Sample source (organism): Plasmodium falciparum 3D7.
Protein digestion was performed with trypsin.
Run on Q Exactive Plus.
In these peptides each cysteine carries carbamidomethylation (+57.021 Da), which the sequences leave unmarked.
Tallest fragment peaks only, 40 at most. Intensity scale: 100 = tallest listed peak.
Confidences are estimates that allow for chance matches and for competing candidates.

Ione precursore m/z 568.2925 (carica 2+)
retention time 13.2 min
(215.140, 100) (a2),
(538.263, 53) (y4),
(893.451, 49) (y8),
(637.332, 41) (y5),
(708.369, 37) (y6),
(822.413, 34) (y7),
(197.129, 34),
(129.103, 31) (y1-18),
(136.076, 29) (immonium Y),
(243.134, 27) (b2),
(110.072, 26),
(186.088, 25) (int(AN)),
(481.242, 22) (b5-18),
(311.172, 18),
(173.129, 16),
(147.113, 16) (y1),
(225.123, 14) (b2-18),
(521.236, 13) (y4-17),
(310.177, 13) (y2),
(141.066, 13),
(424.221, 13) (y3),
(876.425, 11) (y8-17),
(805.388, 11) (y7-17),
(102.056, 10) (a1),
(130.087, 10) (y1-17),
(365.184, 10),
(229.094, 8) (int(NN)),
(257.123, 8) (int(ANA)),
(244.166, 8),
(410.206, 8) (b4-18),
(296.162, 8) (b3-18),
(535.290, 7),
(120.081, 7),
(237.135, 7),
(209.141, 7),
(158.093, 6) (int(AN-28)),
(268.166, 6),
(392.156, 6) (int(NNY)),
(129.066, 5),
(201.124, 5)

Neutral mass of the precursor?
1134.570 Da, the result of (m/z minus 1.00728) times 2.

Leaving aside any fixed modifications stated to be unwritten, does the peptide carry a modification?
No, none.

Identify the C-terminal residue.
That is lysine (K).

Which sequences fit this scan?
1. ELANAVNNYK | 0.99

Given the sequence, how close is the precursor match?
The expected m/z is 568.2907, making the error +3.1 ppm.

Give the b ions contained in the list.
b2.

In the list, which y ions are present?
y1, y2, y3, y4, y5, y6, y7 and y8.